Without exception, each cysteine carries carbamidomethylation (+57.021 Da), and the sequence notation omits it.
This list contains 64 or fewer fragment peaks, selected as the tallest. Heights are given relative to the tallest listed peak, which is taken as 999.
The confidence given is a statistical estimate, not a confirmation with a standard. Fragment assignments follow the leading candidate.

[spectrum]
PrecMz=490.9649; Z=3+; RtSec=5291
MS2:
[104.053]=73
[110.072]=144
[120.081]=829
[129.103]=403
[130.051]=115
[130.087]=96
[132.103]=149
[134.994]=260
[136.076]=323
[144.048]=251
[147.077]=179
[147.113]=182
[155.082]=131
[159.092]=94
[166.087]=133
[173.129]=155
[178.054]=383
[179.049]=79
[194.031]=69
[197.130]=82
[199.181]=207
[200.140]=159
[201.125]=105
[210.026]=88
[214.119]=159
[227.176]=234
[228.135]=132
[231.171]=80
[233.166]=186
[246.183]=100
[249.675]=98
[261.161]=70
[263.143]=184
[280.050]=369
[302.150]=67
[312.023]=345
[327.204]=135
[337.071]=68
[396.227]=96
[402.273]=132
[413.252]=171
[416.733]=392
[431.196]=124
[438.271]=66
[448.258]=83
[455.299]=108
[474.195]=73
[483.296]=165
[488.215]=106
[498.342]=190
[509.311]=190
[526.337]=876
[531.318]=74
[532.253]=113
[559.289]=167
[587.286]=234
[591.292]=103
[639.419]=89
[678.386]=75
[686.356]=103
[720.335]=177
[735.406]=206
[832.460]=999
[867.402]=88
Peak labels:
147.113 → y1 +K
246.183 → y2 +V
173.129 → y3²⁺ +V
402.273 → y4 +G
531.318 → y5 +E
678.386 → y6 +F
735.406 → y7 +G
832.460 → y8 +P
416.733 → y8²⁺
200.140 → b2 +AK
413.252 → b4 +VN
526.337 → b5 +I
639.419 → b6 +I
129.103 → y1-H2O
130.087 → y1-NH3
396.227 → b4-NH3
509.311 → b5-NH3
498.342 → a5
302.150 → internal PGF
327.204 → internal VNI
431.196 → internal PGFE
438.271 → internal NIIP
455.299 → internal KVNI
488.215 → internal PGFEG
587.286 → internal PGFEGV
120.081 → immonium F
Plausible peptides: {"AKVNIIPGFEGVVK": 0.99}
Formula: C69H115N17O18; Theoretical neutral mass: 1469.8606 Da; Precursor mass error: +8.3 ppm; Backbone bonds with an ion: 11 of 13; Taxon: Nematostella vectensis; Measured neutral mass: 1469.873 Da

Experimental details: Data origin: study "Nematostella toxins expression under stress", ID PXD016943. Derived from Nematostella vectensis. Sample details: material: whole polyps (3 females pooled); strain: North Carolina population; treatment: control (20 °C, normal conditions). The proteins underwent trypsin digestion. MS2 spectra: HCD, acquired on Q Exactive.